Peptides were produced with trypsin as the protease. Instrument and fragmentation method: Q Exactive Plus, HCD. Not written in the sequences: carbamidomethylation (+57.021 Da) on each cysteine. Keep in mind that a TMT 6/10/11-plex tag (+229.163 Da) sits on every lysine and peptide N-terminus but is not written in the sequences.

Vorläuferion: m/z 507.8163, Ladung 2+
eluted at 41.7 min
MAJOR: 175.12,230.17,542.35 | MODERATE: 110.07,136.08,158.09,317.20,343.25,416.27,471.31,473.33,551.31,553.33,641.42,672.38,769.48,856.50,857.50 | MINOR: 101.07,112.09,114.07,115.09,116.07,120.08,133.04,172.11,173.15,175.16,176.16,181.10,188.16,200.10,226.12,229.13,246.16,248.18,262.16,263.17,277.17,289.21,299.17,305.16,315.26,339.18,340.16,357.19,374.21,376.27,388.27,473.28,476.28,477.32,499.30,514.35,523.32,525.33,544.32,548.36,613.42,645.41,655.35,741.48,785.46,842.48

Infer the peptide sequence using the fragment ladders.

With a charge of 2+, the precursor at m/z 507.8163 amounts to 1013.618 Da as a neutral molecule.

From a start of water plus a proton (19.018), the y ions read from the C-terminal end:
y1 175.12: +156.10 = R
y2 246.16: +71.04 = A
y3 374.21: +128.05 = Q
y4 473.28: +99.07 = V
y5 544.32: +71.04 = A
y6 672.38: +128.06 = Q
Remaining mass between the last y ion and MH+: 342.25 = L/I with the terminal +229.16

The b ladder begins at 1.007 (a proton) and is read from the N-terminus:
b1 343.25: +342.24 = L/I with the terminal +229.16
b2 471.31: +128.06 = Q
b3 542.35: +71.04 = A
b4 641.42: +99.07 = V
b5 769.48: +128.06 = Q
Going from the last b ion to the whole peptide (MH+ minus water): 227.13 = tentatively A + R, or L/I + N, or Q + V, order unknown

LQAVQAR is the matched peptide, and its calculated mass is 1013.618 Da. The mass differences alone cannot distinguish L from I.

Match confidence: very high
Fragment annotation:
175.12 → y(1)
246.16 → y(2)
374.21 → y(3)
473.28 → y(4)
544.32 → y(5)
672.38 → y(6)
343.25 → b(1)
471.31 → b(2)
542.35 → b(3)
641.42 → b(4)
769.48 → b(5)
158.09 → y(1)-NH3
229.13 → y(2)-NH3
357.19 → y(3)-NH3
655.35 → y(6)-NH3
315.26 → a(1)
514.35 → a(3)
613.42 → a(4)
741.48 → a(5)
499.30 → parent-NH3 2+
299.17 → internal QAV
101.07 → Imm-Q
112.09 → Imm-R-NH3
230.17 → whole tag